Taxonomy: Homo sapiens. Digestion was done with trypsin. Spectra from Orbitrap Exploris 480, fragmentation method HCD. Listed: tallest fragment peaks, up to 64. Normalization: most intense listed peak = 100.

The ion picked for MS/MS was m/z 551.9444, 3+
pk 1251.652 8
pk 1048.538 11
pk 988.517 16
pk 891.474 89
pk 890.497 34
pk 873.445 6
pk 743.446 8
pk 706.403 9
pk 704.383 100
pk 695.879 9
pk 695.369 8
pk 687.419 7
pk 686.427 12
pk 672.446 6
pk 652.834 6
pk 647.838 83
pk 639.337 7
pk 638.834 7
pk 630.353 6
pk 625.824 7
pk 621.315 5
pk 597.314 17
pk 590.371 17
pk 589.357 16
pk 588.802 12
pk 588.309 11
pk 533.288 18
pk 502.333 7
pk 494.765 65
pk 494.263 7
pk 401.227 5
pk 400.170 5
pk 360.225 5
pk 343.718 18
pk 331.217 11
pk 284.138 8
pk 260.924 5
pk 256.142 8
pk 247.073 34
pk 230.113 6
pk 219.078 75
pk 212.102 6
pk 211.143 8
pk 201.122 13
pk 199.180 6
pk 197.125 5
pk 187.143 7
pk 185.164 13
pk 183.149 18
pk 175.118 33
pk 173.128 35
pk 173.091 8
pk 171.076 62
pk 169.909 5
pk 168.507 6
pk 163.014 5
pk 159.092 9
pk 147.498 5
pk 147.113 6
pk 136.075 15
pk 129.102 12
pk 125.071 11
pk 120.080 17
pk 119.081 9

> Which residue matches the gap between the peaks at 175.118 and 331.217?
The interval measures 156.099 and matches arginine (R), residue mass 156.101.

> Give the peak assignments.
- y1, 175.12
- y2, 331.22
- y5, 686.43
- y5^2+, 343.72
- y6^2+, 401.23
- y8^2+, 533.29
- y9^2+, 597.31
- y10^2+, 647.84
- y11^2+, 704.38
- b2, 247.07
- y8-NH3, 1048.54
- y9-H2O^2+, 588.31
- y9-NH3^2+, 588.80
- y10-H2O^2+, 638.83
- y11-H2O^2+, 695.37
- a2, 219.08
- internal-TQ-H2O, 212.10
- internal-TQ, 230.11
- immonium Y, 136.08
- y10-H2O^2+ isotope, 639.34

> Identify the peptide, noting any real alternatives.
DMLTQTYDLIERR (99%)

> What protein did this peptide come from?
General transcription factor 3C polypeptide 1 (GTF3C1, Q12789), residues 367 to 379.

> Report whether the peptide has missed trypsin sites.
1 missed, following R12.